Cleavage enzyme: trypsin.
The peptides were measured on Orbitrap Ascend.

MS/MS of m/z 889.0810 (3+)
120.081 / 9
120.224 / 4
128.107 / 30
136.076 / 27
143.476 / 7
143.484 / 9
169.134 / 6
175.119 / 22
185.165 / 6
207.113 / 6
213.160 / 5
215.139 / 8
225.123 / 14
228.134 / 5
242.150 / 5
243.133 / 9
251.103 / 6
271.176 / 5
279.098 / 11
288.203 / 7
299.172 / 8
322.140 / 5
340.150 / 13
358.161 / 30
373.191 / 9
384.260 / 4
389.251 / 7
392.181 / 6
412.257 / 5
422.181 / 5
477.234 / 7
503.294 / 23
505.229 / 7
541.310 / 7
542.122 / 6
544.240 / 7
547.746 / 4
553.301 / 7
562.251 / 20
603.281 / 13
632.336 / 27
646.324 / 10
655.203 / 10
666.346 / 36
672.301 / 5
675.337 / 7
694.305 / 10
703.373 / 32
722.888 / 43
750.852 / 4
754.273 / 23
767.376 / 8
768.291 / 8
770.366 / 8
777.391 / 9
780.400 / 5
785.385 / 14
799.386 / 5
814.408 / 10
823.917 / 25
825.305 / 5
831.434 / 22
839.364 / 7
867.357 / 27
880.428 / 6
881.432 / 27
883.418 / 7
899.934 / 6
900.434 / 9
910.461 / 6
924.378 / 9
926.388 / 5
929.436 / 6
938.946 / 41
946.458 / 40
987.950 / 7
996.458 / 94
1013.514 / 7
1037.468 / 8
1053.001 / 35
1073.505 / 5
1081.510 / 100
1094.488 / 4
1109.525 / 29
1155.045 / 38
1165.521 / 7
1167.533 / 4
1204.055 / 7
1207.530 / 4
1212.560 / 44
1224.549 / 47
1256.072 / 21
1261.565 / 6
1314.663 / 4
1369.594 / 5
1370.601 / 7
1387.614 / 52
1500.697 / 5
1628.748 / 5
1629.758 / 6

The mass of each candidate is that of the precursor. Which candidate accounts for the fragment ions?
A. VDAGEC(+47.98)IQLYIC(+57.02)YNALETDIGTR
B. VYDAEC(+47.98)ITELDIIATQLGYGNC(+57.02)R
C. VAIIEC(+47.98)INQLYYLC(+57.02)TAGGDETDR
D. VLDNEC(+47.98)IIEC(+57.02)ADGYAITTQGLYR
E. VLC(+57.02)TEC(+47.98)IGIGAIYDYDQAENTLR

Choice E, VLC(+57.02)TEC(+47.98)IGIGAIYDYDQAENTLR. b and y ions with a match: 1 for A, 1 for B, 1 for C, 2 for D and 25 for E.

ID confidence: 0.90
Peaks accounted for: 175.119 [y1+]; 288.203 [y2+]; 389.251 [y3+]; 503.294 [y4+]; 632.336 [y5+]; 703.373 [y6+]; 831.434 [y7+]; 946.458 [y8+]; 1109.525 [y9+]; 1224.549 [y10+]; 1387.614 [y11+]; 694.305 [y11++]; 1500.697 [y12+]; 750.852 [y12++]; 1628.748 [y14+]; 899.934 [y16++]; 213.160 [b2+]; 373.191 [b3+]; 603.281 [b5+]; 754.273 [b6+]; 867.357 [b7+]; 924.378 [b8+]; 1037.468 [b9+]; 1094.488 [b10+]; 1165.521 [b11+]; 271.176 [y2-NH3+]; 814.408 [y7-NH3+]; 929.436 [y8-NH3+]; 1207.530 [y10-NH3+]; 1369.594 [y11-H2O+]; 185.165 [a2+]; 839.364 [a7+]; 228.134 [internal GIG]; 242.150 [internal IGA]; 299.172 [internal GIGA]; 392.181 [internal IYD]; 542.122 [internal C(+57.02)TEC(+47.98)]; 136.076 [imm(Y)]; 900.434 [y16++ iso1]; 1370.601 [y11-H2O+ iso1]; 1629.758 [y14+ iso1]